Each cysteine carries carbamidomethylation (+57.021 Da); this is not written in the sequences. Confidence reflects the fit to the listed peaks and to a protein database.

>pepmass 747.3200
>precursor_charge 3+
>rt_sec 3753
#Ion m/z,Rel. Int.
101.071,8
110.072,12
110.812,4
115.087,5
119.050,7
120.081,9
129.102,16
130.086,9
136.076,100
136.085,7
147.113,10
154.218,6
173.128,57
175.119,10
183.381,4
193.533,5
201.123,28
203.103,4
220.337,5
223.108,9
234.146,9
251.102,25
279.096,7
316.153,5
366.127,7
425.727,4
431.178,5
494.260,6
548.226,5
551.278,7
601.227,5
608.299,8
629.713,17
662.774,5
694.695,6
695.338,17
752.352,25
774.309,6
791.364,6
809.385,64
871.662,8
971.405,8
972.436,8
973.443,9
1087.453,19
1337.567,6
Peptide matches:
1. SIDDQSQQSYDYGGSGGPYSK via the M+1 peak 90%
Cleavages seen: 14 of 20
From protein: Protein YIPF5 (YIPF5, Q969M3)
Protein's organism: Homo sapiens
Peak identities: imm. Y (136.076), y9 (809.385), a2 (173.128), b2 (201.123), int(SY) (251.102), y8 (752.352), y11 (1087.453), y7 (695.338), y1-H2O (129.102), y1 (147.113), y1-NH3 (130.086), int(SY-CO) (223.108), y10 isotope (973.443), y2 (234.146), imm. Q (101.071), y10 (972.436), y6 (608.299), b9-H2O (971.405), y5 (551.278), int(YD) (279.096), int(SYD) (366.127), y4 (494.260), y9-H2O (791.364), y13 (1337.567), b4 (431.178), b3 (316.153)

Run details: Sample: Homo sapiens. Sample conditions: material: formalin-fixed paraffin-embedded tumor tissue; clinical group: diffuse large B-cell lymphoma; mixed: patient tumor and super-SILAC cell line standard; extract: tryptic peptides, strong anion exchange fractionation. Fragmentation mode: HCD.